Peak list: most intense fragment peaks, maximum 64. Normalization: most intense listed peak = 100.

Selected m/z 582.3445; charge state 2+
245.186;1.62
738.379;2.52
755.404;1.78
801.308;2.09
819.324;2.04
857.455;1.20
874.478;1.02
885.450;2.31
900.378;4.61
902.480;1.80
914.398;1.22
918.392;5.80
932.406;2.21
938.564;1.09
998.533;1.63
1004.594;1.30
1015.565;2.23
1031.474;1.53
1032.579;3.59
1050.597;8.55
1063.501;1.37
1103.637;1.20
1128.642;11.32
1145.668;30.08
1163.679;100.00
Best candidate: QPRRPHFLL (confidence 90%)
Modified residues: none
Chemical formula: C54H86N18O11
Bonds covered: 3 of 8
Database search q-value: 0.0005
Protein's organism: Homo sapiens
Neutral mass: 1162.674 Da
Stretches of unproven order: Q1-P2, R3-F7
Peaks accounted for:
m/z 245.19: y2
m/z 755.40: b6-NH3
m/z 902.48: b7-NH3
m/z 938.56: y7
m/z 1004.59: a8
m/z 1015.57: b8-NH3
m/z 1032.58: b8
m/z 1163.68: precursor

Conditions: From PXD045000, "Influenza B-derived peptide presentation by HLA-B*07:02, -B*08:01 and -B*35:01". The biological material was derived from Homo sapiens. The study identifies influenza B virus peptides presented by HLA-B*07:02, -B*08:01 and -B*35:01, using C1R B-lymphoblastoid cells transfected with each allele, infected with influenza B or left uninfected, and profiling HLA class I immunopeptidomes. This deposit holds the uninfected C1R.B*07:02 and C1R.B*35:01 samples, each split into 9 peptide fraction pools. The sample: strain: C1R.B*07:02; material: B-lymphoblastoid cells; genotype: transfected with HLA-B*07:02; treatment: uninfected; extract: HLA class I peptides immunopurified with W6/32 antibody; fraction: pool 3. Proteolytic digestion was not part of the sample preparation. The measurements were made on Q Exactive.